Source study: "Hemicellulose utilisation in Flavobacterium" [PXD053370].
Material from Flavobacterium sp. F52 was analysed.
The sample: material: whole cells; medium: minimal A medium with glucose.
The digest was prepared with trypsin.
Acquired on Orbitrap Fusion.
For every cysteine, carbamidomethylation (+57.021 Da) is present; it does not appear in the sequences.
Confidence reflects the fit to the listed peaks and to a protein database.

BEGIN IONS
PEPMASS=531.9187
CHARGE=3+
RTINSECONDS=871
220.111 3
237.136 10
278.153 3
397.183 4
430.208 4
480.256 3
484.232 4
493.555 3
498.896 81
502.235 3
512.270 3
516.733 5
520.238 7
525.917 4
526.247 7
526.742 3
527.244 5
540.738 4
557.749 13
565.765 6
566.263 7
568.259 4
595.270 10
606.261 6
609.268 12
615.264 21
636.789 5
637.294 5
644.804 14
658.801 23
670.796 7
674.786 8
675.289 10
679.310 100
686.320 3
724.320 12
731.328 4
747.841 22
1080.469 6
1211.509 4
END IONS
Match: VHKDSERDYWMK (firm, 99%)
Formula: C70H104N20O21S; Backbone bonds with an ion: 8 of 11; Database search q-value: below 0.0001; Protein match: ATP-dependent Clp protease proteolytic subunit (clpP, A0A444VTI9); Location: 196-207; Neutral mass: 1592.734 Da; Residues the ladder does not order: S5-D8
Ion assignments:
237.136 b2
278.153 y2
480.256 b4
484.232 b8^2
498.896 y11^3
525.917 prec-18^3
526.247 prec-17^3
557.749 y8^2
565.765 b9^2
566.263 b9^2 M+1
606.261 y9-18^2
615.264 y9^2
658.801 b10^2
670.796 y10-17^2
679.310 y10^2
724.320 b11^2
747.841 y11^2
1211.509 y9-18